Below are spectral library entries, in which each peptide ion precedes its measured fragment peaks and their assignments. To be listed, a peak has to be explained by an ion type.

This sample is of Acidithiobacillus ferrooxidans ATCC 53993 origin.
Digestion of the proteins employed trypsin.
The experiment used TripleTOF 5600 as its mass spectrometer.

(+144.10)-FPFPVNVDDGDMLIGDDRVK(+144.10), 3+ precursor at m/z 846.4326
-----
(120.082, 110) imm F
(264.183, 203) a1
(288.080, 122) internal DDG
(291.217, 268) y1
(292.178, 371) b1
(311.171, 516) internal PVN
(329.146, 99) internal NVD
(389.228, 90) b2
(390.283, 170) y2
(410.239, 140) internal PVNV
(508.300, 221) a3
(525.266, 170) internal PVNVD
(529.353, 262) y3-NH3
(536.296, 660) b3
(546.380, 577) y3
(644.381, 223) y4-NH3
(661.403, 999) y4
(732.414, 195) b5
(776.429, 127) y5
(816.429, 260) y6-NH3
(833.451, 760) y6
(929.511, 187) y7-NH3
(946.533, 740) y7
(1059.622, 485) y8
(1190.660, 707) y9
(1288.656, 88) y10-NH3
(1305.684, 129) y10
(1344.702, 97) y11-H2O
(1347.627, 260) b11
(1362.705, 711) y11
(1459.734, 107) y12-H2O
(1477.726, 453) y12
(1574.764, 163) y13-H2O
(1575.745, 99) y13-NH3
(1592.766, 684) y13
(1691.818, 228) y14
(1805.870, 155) y15
(2001.987, 352) y17
-----
Match confidence: 99%

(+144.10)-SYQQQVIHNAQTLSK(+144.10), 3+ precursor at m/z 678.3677
-----
(204.150, 142) a1
(232.141, 379) b1
(291.215, 403) y1
(378.250, 795) y2
(495.261, 126) a3
(523.268, 302) b3
(592.378, 271) y4
(623.323, 206) a4
(651.318, 621) b4
(720.426, 108) y5
(721.377, 132) b11^2
(779.378, 999) b5
(878.447, 790) b6
(905.512, 377) y7
(973.507, 90) b7-H2O
(991.539, 90) b7
(1042.561, 506) y8
(1364.758, 36) y11-H2O
-----
Match confidence: 99%

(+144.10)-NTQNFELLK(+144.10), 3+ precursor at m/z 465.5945
-----
(120.083, 680) imm F
(231.160, 61) a1
(259.155, 258) b1
(291.215, 999) y1
(332.208, 56) a2
(342.189, 200) b2-H2O
(360.203, 231) b2
(404.295, 726) y2
(460.260, 78) a3
(488.255, 406) b3
(504.248, 54) internal NFEL
(517.375, 417) y3
(585.273, 183) b4-NH3
(602.303, 694) b4
(628.424, 205) y4-H2O
(732.346, 42) b5-NH3
(749.369, 205) b5
(878.398, 138) b6
-----
Match confidence: 99%

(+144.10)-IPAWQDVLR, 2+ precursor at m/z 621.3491
-----
(159.094, 261) imm W
(175.122, 333) y1
(230.197, 274) a1
(271.176, 144) y2-NH3
(387.265, 434) y3
(502.303, 344) y4
(612.364, 100) b4
(630.349, 144) y5
(799.401, 98) y6-NH3
(816.428, 160) y6
(887.456, 184) y7
(984.515, 999) y8
-----
Match confidence: 99%